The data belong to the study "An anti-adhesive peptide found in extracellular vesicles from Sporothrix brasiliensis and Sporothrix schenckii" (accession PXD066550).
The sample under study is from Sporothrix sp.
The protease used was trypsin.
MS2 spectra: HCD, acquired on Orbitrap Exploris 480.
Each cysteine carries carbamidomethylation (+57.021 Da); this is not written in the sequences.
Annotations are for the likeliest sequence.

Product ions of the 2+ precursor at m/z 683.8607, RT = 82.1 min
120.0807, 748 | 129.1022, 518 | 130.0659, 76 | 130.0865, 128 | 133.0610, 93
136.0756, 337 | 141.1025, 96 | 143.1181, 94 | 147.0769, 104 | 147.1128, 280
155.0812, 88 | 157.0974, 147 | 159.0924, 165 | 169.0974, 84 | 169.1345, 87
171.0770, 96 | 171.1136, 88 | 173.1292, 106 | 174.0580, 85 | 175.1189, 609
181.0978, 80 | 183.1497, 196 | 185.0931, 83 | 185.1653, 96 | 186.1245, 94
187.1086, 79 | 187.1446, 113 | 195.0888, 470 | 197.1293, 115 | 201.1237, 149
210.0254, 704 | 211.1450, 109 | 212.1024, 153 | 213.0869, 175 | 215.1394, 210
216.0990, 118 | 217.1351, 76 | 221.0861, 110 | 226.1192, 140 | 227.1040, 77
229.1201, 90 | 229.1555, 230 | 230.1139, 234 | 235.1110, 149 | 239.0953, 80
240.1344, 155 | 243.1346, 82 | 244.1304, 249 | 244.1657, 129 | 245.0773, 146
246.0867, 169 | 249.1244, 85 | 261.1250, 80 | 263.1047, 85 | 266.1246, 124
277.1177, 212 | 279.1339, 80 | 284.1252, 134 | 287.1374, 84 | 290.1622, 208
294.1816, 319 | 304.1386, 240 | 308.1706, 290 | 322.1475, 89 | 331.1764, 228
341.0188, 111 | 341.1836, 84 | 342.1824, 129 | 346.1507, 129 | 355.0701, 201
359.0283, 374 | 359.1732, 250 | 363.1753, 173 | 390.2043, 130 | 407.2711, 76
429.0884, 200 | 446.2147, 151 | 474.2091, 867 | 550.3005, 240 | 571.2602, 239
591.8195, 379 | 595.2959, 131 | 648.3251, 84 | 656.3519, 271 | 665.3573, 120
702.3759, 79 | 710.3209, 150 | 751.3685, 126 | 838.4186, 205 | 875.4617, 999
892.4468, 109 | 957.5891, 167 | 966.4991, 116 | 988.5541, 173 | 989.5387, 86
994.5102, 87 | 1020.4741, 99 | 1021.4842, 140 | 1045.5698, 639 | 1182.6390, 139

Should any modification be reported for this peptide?
None to report.

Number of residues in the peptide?
It contains 12 residues.

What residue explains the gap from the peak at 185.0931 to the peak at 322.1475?
Measured gap 137.0544 versus residue mass 137.0589: a match to histidine (H).

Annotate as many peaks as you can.
175.1189 = y1, 550.3005 = y4, 875.4617 = y7, 988.5541 = y8, 1045.5698 = y9, 1182.6390 = y10, 591.8195 = y10(2+), 185.0931 = b2, 322.1475 = b3, 304.1386 = b3-H2O, 157.0974 = a2, 308.1706 = HGL internal, 120.0807 = immonium F

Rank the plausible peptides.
{"SPHGLPLDFLDR": "99%"}

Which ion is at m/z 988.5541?
The peak at m/z 988.5541 comes from y8, that is, the last 8 residues (LPLDFLDR), charge 1+.

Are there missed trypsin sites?
No.

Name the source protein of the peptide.
RuvB-like helicase (RVB2, A0ABP0BD68, Sporothrix eucalyptigena), residues 340 to 351 (other genes whose proteins hold it: 1).